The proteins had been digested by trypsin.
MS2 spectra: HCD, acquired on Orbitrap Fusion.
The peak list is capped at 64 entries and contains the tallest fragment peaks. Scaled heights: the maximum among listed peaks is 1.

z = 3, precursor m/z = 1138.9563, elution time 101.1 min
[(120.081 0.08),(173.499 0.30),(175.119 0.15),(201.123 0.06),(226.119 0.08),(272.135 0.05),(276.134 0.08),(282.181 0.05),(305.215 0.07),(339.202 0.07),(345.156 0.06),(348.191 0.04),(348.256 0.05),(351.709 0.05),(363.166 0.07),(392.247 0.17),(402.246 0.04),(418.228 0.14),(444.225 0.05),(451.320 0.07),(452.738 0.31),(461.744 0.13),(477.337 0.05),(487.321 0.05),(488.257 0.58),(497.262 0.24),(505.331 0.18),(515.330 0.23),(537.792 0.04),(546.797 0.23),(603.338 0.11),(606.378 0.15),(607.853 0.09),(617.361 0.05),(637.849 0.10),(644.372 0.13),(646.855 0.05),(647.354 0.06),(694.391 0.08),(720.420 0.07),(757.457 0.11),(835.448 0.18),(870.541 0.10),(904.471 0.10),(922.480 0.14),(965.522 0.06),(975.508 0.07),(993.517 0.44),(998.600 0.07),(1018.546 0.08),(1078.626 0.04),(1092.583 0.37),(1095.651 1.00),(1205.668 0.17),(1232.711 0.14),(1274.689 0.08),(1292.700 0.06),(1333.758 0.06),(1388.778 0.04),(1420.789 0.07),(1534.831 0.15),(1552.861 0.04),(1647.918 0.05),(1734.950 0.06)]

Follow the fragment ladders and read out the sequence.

The precursor ion (m/z 1138.9563, charge 3+) has a neutral mass of 3413.847 Da.

The y ladder begins at 19.018 (water plus a proton) and is read from the C-terminus:
y1 175.119: +156.101 = R
y3 402.246: +227.127 = perhaps A + R, or L/I + N, or Q + V (order unknown)
y4 515.330: +113.084 = L/I
y5 644.372: +129.042 = E
y6 757.457: +113.085 = L/I
y7 870.541: +113.084 = L/I
y8 998.600: +128.059 = Q
y9 1095.651: +97.051 = P
y10 1232.711: +137.060 = H
y11 1333.758: +101.047 = T
y12 1420.789: +87.031 = S
y13 1534.831: +114.042 = N
y14 1647.918: +113.087 = L/I
y15 1734.950: +87.032 = S
Interval from the last y ion to the full peptide (MH+): 1679.90 = residues left unassigned

b series from the N-terminal end, starting value H+ (1.007):
b1 392.247: +391.240 = S with the terminal +304.21
b2 505.331: +113.084 = L/I
b3 606.378: +101.047 = T
b4 720.420: +114.042 = N
b5 835.448: +115.028 = D
b6 922.480: +87.032 = S
b7 993.517: +71.037 = A
b8 1092.583: +99.066 = V
b9 1205.668: +113.085 = L/I
b10 1292.700: +87.032 = S
b12 1552.861: +260.161 = perhaps F + L/I (order unknown)

Joining the ladders at b 1552.861 and y 1734.950: 128.05 = Q

Result: [TMTpro]-SLTNDSAVLS[260.161 Da]QSLNSTHPQLLEL[227.127 Da]R, incomplete where a mass is shown. Read L as L or I.

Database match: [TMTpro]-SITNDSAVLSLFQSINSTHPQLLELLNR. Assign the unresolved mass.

260.161 Da is LF, whose residues add up to 260.152.
227.127 Da is LN, whose residues add up to 227.127.
The peptide's calculated mass is 3413.848 Da.

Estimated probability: 99%
Annotation: F immonium 120.081 | y1 175.119 | int(LS) 201.123 | int(PQ) 226.119 | y2-17 272.135 | int(FQ) 276.134 | intact tag 305.215 | int(PQL) 339.202 | int(FQS-18) 345.156 | int(SLF) 348.191 | int(FQS) 363.166 | b1 392.247 | y3 402.246 | a2 477.337 | b2-18 487.321 | b2 505.331 | y4 515.330 | b3 606.378 | y10-18^2 607.853 | y5 644.372 | b4 720.420 | y6 757.457 | b5 835.448 | y7 870.541 | b6-18 904.471 | b6 922.480 | a7 965.522 | b7-18 975.508 | b7 993.517 | y8 998.600 | y9-17 1078.626 | b8 1092.583 | y9 1095.651 | b9 1205.668 | y10 1232.711 | b10-18 1274.689 | b10 1292.700 | y11 1333.758 | y12 1420.789 | y13 1534.831 | b12 1552.861 | y14 1647.918 | y15 1734.950